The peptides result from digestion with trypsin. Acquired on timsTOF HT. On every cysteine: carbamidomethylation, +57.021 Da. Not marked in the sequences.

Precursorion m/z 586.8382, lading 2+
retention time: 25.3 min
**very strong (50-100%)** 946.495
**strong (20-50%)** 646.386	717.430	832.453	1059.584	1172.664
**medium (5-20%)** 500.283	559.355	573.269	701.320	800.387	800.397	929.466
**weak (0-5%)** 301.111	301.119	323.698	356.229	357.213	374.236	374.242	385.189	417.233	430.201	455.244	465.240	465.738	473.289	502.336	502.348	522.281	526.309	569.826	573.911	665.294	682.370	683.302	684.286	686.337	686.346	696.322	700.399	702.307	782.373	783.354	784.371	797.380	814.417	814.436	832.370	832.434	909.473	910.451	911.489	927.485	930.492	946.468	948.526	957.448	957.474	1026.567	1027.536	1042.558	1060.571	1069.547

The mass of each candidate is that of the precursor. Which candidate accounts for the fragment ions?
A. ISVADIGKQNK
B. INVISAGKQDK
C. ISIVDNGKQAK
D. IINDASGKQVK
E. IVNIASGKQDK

D
In terms of matched b and y ions, the counts are 2 for A, 2 for B, 2 for C, 11 for D and 2 for E.

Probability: 99%
What each peak is: 323.70 is y6++, 356.23 is y3-H2O, 357.21 is y3-NH3, 374.24 is y3, 455.24 is b9-H2O++, 465.24 is y9-NH3++, 465.74 is y9-NH3++ iso1, 502.34 is y4, 559.36 is y5, 646.39 is y6, 700.40 is y7-NH3, 717.43 is y7, 814.44 is y8-H2O, 832.45 is y8, 909.47 is b9-H2O, 910.45 is b9-NH3, 927.49 is b9, 929.47 is y9-NH3, 946.50 is y9, 1026.57 is b10, 1042.56 is y10-NH3, 1059.58 is y10, 1172.66 is precursor